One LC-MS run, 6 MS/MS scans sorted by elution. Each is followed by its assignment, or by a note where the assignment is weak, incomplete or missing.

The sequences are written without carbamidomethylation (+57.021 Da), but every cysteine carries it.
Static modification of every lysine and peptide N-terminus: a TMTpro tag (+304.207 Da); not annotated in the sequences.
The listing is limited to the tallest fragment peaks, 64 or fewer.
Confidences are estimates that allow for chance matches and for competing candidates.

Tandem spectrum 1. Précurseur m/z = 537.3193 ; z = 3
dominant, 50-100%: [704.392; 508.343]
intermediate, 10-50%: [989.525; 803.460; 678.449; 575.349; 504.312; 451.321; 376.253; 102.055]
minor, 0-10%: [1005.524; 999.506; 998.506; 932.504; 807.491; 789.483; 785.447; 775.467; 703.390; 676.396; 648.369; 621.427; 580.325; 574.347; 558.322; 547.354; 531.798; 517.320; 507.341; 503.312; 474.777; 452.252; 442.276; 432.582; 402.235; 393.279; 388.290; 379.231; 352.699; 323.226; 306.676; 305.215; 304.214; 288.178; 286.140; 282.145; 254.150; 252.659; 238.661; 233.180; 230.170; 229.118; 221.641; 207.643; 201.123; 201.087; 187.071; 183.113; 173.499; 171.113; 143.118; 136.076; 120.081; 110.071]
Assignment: AQAEVEGLGK, 99%
Protein match: Plectin (Plec, Q9QXS1)
What each peak is:
* 102.055 = E immonium
* 143.118 = GL-CO internal
* 171.113 = GL internal
* 187.071 = EG internal
* 201.087 = AE internal
* 201.123 = EV-CO internal
* 229.118 = EV internal
* 286.140 = VEG internal
* 305.215 = whole tag
* 376.253 = b1
* 451.321 = y1
* 504.312 = b2
* 508.343 = y2
* 547.354 = a3
* 558.322 = b3-NH3
* 575.349 = b3
* 621.427 = y3
* 676.396 = a4
* 678.449 = y4
* 704.392 = b4
* 775.467 = a5
* 785.447 = b5-H2O
* 789.483 = y5-H2O
* 803.460 = b5
* 807.491 = y5
* 932.504 = b6
* 989.525 = b7

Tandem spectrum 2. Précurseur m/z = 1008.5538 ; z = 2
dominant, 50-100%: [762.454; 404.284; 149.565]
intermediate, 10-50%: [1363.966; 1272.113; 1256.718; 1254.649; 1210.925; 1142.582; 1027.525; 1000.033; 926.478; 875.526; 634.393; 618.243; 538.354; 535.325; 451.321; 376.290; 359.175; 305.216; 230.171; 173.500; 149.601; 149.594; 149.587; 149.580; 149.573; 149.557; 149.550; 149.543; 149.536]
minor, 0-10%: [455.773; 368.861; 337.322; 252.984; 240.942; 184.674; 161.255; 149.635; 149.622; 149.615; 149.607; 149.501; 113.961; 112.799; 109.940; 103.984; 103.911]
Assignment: VMVQINTSGEDSK, 99%
Protein match: Pyridoxal phosphate homeostasis protein (Plpbp, Q9Z2Y8)
What each peak is:
* 305.216 = whole tag
* 359.175 = MVQ internal
* 376.290 = a1
* 404.284 = b1
* 451.321 = y1
* 535.325 = b2
* 538.354 = y2
* 634.393 = b3
* 762.454 = b4
* 926.478 = y6
* 1000.033 = parent-NH3²⁺
* 1027.525 = y7
* 1254.649 = y9

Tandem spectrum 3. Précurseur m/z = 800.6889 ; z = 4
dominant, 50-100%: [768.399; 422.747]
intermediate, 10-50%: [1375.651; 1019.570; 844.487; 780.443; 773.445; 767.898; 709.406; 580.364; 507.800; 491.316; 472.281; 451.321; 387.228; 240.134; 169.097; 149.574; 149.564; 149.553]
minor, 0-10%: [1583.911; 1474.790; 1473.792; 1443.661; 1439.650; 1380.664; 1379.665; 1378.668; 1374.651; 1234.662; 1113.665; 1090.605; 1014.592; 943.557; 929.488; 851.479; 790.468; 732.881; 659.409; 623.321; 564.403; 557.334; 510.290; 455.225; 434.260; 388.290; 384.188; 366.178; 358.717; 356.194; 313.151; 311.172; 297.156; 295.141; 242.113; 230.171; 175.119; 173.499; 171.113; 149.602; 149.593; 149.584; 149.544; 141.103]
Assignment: SARGPAIGIDLGTTYSCVGVFQHGK, 60%; none of these, 40%
What each peak is:
* 387.228 = b5²⁺
* 422.747 = b6²⁺
* 451.321 = y1
* 491.316 = y2-NH3
* 507.800 = b8²⁺
* 510.290 = y6²⁺
* 773.445 = b5
* 844.487 = b6
* 1014.592 = b8
* 1019.570 = y6

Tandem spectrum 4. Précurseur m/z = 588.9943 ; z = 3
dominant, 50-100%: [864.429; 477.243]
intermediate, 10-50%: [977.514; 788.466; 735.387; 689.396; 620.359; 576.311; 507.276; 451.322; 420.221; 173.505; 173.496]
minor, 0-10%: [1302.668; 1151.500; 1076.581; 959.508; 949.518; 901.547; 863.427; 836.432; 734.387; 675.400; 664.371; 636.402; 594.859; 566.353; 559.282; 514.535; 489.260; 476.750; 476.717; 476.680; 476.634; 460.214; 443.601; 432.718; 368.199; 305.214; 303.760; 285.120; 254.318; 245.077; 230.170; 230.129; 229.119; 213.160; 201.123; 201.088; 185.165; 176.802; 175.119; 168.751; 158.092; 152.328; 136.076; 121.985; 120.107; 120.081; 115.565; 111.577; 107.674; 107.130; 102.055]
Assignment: SDIDEIVLVGGSTR, 99%
Protein match: Endoplasmic reticulum chaperone BiP (Hspa5, P20029)
What each peak is:
* 102.055 = E immonium
* 158.092 = y1-NH3
* 175.119 = y1
* 185.165 = IV-CO internal
* 201.123 = DI-CO internal
* 213.160 = IV internal
* 229.119 = DI internal
* 245.077 = DE internal
* 305.214 = whole tag
* 420.221 = y4
* 460.214 = y5-NH3
* 477.243 = y5
* 489.260 = b2-H2O
* 507.276 = b2
* 559.282 = y6-NH3
* 576.311 = y6
* 620.359 = b3
* 689.396 = y7
* 735.387 = b4
* 788.466 = y8
* 836.432 = a5
* 864.429 = b5
* 901.547 = y9
* 949.518 = a6
* 959.508 = b6-H2O
* 977.514 = b6
* 1076.581 = b7

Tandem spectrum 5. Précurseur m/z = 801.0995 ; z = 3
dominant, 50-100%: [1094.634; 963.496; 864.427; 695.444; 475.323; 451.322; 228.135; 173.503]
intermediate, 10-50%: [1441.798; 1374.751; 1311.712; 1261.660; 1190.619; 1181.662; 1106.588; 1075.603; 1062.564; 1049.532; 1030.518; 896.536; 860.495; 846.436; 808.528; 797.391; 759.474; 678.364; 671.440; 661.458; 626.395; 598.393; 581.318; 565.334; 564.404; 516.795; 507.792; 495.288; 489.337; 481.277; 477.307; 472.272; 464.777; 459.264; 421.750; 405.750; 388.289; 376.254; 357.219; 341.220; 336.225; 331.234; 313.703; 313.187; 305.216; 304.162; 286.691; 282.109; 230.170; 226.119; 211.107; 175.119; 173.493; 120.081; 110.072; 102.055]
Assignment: ALHSFTAETSEDLPFK, 99%
Protein match: SH3 domain-containing protein 19 (Sh3d19, Q91X43)
What each peak is:
* 102.055 = E immonium
* 110.072 = H immonium
* 120.081 = F immonium
* 305.216 = whole tag
* 313.703 = b3²⁺
* 357.219 = b4²⁺
* 376.254 = b1
* 421.750 = b5-H2O²⁺
* 451.322 = y1
* 472.272 = b6-H2O²⁺
* 481.277 = b6²⁺
* 489.337 = b2
* 507.792 = b7-H2O²⁺
* 516.795 = b7²⁺
* 581.318 = b8²⁺
* 598.393 = y2
* 626.395 = b3
* 695.444 = y3
* 797.391 = b12²⁺
* 808.528 = y4
* 860.495 = b5

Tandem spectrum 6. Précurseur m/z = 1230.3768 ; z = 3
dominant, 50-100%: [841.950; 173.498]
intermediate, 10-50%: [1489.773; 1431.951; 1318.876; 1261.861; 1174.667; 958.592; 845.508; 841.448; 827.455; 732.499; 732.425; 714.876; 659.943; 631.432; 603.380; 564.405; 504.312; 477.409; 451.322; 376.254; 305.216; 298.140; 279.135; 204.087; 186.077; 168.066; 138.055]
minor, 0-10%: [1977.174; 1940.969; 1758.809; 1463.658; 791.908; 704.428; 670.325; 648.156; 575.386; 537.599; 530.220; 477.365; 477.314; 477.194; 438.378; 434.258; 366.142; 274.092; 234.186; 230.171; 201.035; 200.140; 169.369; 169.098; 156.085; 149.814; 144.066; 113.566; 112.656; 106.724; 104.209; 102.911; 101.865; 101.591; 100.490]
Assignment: AQVEIITDGEEPAEMIQVLGPKPALK, 99%
Protein match: Macrophage-capping protein (Capg, P24452)
What each peak is:
* 298.140 = EPA internal
* 305.216 = whole tag
* 376.254 = b1
* 451.322 = y1
* 504.312 = b2
* 564.405 = y2
* 575.386 = a3
* 603.380 = b3
* 631.432 = y6²⁺
* 659.943 = y7²⁺
* 670.325 = PAEMIQ internal
* 704.428 = a4
* 732.425 = b4
* 732.499 = y4
* 845.508 = b5
* 958.592 = b6
* 1174.667 = b8
* 1261.861 = y6
* 1318.876 = y7
* 1431.951 = y8
* 1489.773 = b11

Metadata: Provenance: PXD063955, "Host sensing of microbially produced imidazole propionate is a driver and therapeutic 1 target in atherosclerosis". Sample: Mus musculus. The proteins underwent trypsin digestion. Measured on Orbitrap Fusion (HCD).